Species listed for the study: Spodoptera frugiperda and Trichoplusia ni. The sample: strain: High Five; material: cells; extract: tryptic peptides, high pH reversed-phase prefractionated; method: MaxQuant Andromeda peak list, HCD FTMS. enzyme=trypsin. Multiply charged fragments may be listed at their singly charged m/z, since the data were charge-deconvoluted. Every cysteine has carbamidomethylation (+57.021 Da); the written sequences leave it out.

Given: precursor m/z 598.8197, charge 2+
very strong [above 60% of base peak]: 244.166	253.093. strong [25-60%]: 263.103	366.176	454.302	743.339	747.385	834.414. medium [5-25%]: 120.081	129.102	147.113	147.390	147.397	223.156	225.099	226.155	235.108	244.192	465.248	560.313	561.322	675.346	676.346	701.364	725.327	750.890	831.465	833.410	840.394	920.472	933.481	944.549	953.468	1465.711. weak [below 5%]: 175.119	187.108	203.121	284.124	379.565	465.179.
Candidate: DHIVYDPIPK
Assignment confidence: 0.85
Alternatives: DHLVYDPIPK 0.10
Mass alone cannot separate the I and L versions.
Mods: none; Elemental formula: C56H85N13O16; Calculated monoisotopic mass: 1195.6237 Da; Bond coverage: 7 of 9; Precursor neutral mass: 1195.625 Da; Stretches of unproven order: D1-H2, Y5-D6
Identified fragments under the best match: 129.10 y1-H2O; 147.11 y1; 225.10 a2; 226.16 y2-H2O; 244.17 y2; 253.09 b2; 366.18 b3; 454.30 y4; 465.25 b4; 725.33 b6-H2O; 743.34 b6; 831.47 y7; 840.39 b7; 944.55 y8; 953.47 b8